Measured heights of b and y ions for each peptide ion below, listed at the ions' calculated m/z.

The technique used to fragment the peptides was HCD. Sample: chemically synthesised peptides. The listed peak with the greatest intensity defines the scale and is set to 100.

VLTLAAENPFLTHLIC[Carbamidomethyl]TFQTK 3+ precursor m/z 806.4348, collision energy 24
213.160 38 b2
248.160 3 y2
314.207 27 b3
376.219 1 y3
427.292 5 b4
498.329 9 b5
523.287 1 y4
569.366 3 b6
624.335 1 y5
624.824 1 y10(2+)
698.408 1 b7
784.366 5 y6
803.427 20 y13(2+)
860.448 19 y14(2+)
897.450 4 y7
924.969 32 y15(2+)
960.488 75 y16(2+)
996.006 100 y17(2+)
1010.534 3 y8
1052.548 30 y18(2+)
1103.072 64 y19(2+)
1147.593 3 y9
1159.614 2 y20(2+)
1248.641 3 y10
1361.725 1 y11
1605.846 2 y13

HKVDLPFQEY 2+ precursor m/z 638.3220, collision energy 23
182.081 7 y1
266.161 5 b2
311.124 11 y2
345.700 2 b6(2+)
365.230 3 b3
419.235 3 b7(2+)
439.182 10 y3
480.257 8 b4
483.264 35 b8(2+)
547.785 100 b9(2+)
586.251 2 y4
593.341 39 b5
683.304 33 y5
690.393 5 b6
796.388 6 y6
837.462 20 b7
965.520 34 b8
1010.483 3 y8
1094.563 6 b9
1138.578 2 y9

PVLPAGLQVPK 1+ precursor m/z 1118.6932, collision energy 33
147.113 1 y1
197.128 21 b2
244.166 26 y2
310.213 27 b3
343.234 6 y3
407.265 8 b4
471.293 14 y4
478.302 13 b5
535.324 30 b6
584.377 8 y5
641.398 16 y6
648.408 41 b7
712.435 2 y7
776.466 100 b8
809.488 76 y8
875.535 96 b9
922.572 19 y9
972.588 2 b10
1021.640 2 y10

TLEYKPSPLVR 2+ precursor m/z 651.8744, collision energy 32
175.119 8 y1
215.139 26 b2
334.708 2 y6(2+)
344.182 26 b3
398.756 5 y7(2+)
458.742 11 b8(2+)
480.287 2 y8(2+)
484.324 3 y4
507.245 3 b4
544.809 6 y9(2+)
571.356 3 y5
601.351 3 y10(2+)
668.409 100 y6
796.504 15 y7
819.425 1 b7
916.477 8 b8
959.567 15 y8
1088.610 13 y9